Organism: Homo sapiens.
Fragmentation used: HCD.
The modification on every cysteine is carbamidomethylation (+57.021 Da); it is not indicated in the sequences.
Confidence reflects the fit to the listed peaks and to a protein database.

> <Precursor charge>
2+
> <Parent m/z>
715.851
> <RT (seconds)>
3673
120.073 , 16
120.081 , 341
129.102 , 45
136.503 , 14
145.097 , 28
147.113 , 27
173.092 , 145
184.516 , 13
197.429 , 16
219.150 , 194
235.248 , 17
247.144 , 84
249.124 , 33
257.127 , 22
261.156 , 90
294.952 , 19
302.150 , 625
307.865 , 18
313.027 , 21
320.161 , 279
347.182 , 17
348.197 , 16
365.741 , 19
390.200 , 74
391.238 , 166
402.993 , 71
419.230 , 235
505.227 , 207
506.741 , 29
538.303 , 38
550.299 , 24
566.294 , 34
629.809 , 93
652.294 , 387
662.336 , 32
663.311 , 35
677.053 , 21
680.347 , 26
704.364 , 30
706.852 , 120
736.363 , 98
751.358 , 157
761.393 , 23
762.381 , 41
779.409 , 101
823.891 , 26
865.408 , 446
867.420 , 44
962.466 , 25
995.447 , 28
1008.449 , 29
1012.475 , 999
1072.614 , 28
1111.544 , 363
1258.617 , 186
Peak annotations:
147.113  y1 +K
261.156  y2 +N
390.200  y3 +E
505.227  y4 +D
652.294  y5 +F
751.358  y6 +V
865.408  y7 +N
1012.475  y8 +F
506.741  y8(2+)
1111.544  y9 +V
1258.617  y10 +F
629.809  y10(2+)
173.092  b2 +AT
320.161  b3 +F
419.230  b4 +V
566.294  b5 +F
680.347  b6 +N
779.409  b7 +V
129.102  y1-H2O
995.447  y8-NH3
302.150  b3-H2O
662.336  b6-H2O
663.311  b6-NH3
761.393  b7-H2O
762.381  b7-NH3
145.097  a2
391.238  a4
538.303  a5
706.852  prec-H2O(2+)
219.150  int FV-CO
247.144  int FV
249.124  int TF
120.081  immonium F
Putative IDs:
1) ATFVFNVFDENK - high, 99%
Calculated mass: 1429.6878 Da; Protein match: Neuronal calcium sensor 1 (NCS1, P62166); Protein positions: 65-76; Organism: Homo sapiens